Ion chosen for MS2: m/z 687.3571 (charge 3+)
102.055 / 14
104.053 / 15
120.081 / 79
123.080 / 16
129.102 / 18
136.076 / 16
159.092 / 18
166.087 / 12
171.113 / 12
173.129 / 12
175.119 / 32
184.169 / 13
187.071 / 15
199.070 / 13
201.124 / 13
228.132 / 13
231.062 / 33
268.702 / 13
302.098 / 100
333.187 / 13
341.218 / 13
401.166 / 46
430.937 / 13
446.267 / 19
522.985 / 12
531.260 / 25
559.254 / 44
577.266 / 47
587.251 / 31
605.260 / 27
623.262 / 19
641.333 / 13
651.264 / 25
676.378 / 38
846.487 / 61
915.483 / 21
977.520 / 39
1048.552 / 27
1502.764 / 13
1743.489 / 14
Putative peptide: DDAVIGEAAGLAMGLVMIGTR - 0.99
From protein: 26S proteasome non-ATPase regulatory subunit 1 (A0A3Q8QG07)
Residues: 536-556
Stretches of unproven order: I5-L11, G14-L15, V16-M17, G19-T20
Assignments:
102.055 / 14 [immonium E]
104.053 / 15 [immonium M]
120.081 / 79 [unassigned]
123.080 / 16 [unassigned]
129.102 / 18 [unassigned]
136.076 / 16 [unassigned]
159.092 / 18 [unassigned]
166.087 / 12 [unassigned]
171.113 / 12 [internal AV]
173.129 / 12 [unassigned]
175.119 / 32 [y1]
184.169 / 13 [unassigned]
187.071 / 15 [internal DA]
199.070 / 13 [unassigned]
201.124 / 13 [unassigned]
228.132 / 13 [unassigned]
231.062 / 33 [b2]
268.702 / 13 [unassigned]
302.098 / 100 [b3]
333.187 / 13 [y3]
341.218 / 13 [internal AVIG]
401.166 / 46 [b4]
430.937 / 13 [unassigned]
446.267 / 19 [y4]
522.985 / 12 [unassigned]
531.260 / 25 [unassigned]
559.254 / 44 [unassigned]
577.266 / 47 [unassigned]
587.251 / 31 [unassigned]
605.260 / 27 [unassigned]
623.262 / 19 [unassigned]
641.333 / 13 [unassigned]
651.264 / 25 [unassigned]
676.378 / 38 [y6]
846.487 / 61 [y8]
915.483 / 21 [unassigned]
977.520 / 39 [y9]
1048.552 / 27 [y10]
1502.764 / 13 [unassigned]
1743.489 / 14 [unassigned]

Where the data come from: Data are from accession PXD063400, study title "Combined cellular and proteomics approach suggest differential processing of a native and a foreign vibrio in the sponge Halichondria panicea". The sample comes from Halichondria panicea. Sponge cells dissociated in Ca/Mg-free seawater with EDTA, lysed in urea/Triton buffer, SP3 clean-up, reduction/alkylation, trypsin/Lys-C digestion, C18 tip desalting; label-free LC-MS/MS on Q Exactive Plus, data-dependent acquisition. Conditions of this sample: material: dissociated sponge cells. Proteolysis: trypsin. How were the spectra acquired? On Q Exactive Plus, using HCD.